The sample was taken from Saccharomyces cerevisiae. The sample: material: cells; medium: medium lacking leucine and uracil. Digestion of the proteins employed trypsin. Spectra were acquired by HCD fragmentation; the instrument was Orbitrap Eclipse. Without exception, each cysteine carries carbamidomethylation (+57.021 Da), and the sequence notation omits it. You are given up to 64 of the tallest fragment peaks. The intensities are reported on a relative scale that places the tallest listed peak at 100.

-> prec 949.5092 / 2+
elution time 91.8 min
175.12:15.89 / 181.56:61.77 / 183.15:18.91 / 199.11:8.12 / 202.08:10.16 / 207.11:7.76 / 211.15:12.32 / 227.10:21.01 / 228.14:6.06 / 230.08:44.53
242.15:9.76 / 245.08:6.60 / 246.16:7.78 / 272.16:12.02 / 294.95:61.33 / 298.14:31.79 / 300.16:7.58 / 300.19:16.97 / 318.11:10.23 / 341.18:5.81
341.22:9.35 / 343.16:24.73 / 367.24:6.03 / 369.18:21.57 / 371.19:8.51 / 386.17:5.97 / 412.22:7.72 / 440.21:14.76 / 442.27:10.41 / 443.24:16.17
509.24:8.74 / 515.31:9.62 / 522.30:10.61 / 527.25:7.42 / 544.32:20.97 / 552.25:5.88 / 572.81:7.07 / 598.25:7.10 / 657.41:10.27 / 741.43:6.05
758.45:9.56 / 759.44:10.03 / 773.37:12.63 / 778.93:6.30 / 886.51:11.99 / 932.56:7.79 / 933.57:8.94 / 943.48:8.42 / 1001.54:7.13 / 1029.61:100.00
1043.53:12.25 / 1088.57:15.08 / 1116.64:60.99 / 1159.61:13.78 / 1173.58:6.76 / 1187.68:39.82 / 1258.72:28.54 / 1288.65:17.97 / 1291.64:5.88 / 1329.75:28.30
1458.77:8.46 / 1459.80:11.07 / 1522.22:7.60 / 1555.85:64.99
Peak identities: 175.12 -> y1 | 522.30 -> y4 | 932.56 -> y8 | 1029.61 -> y9 | 515.31 -> y9(2+) | 1116.64 -> y10 | 1187.68 -> y11 | 1258.72 -> y12 | 1329.75 -> y13 | 1555.85 -> y15 | 230.08 -> b2 | 343.16 -> b3 | 440.21 -> b4 | 202.08 -> a2 | 412.22 -> a4 | 183.15 -> int. IP-CO | 199.11 -> int. PE-CO | 211.15 -> int. IP | 227.10 -> int. PE | 298.14 -> int. PEA | 369.18 -> int. PEAA | 527.25 -> int. PEAAAS | 933.57 -> y8 13C
Possible identities: {"NDIPEAAASPPSLLSFLR": "very high, 99%"}
Modified residues: none
Formula: C85H136N22O27
Matched intensity: 54%
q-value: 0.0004
Protein: Oxysterol-binding protein homolog 3 (OSH3, P38713)
Residues: 631-648
Species: Saccharomyces cerevisiae
Precursor neutral mass: 1897.004 Da